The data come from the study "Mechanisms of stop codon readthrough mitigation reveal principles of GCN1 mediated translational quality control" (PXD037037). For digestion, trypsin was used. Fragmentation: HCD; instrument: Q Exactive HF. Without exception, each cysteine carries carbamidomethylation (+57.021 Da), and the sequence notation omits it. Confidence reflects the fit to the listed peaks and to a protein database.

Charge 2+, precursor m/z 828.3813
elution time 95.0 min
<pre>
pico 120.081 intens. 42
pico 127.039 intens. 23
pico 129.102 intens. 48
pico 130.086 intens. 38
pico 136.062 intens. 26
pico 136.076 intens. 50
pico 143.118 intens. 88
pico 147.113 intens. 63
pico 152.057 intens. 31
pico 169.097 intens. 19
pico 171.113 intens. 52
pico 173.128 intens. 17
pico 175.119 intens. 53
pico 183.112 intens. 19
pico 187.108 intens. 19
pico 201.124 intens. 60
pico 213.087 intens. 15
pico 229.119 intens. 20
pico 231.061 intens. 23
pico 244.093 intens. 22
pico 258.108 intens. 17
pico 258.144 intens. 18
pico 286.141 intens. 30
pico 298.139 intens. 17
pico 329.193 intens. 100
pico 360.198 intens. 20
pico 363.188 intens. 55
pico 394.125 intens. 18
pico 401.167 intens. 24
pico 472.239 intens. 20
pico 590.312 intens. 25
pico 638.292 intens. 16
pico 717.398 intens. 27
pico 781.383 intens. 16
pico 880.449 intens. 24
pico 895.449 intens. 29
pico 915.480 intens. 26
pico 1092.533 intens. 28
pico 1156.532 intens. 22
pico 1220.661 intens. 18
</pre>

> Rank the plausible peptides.
  GIDDVNM(+15.99)GTFNISEK: very strong, 99%

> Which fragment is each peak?
y1 147.113 | y3 363.188 | y5 590.312 | y8 895.449 | y10 1156.532 | b2 171.113 | b3 286.141 | b4 401.167 | y1-H2O 129.102 | y1-NH3 130.086 | y10-CH4SO 1092.533 | a2 143.118 | a3 258.144 | immonium F 120.081

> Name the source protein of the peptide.
Delta(5) fatty acid desaturase fat-4 (fat-4, G5EG11, Caenorhabditis elegans), residues 86 to 100.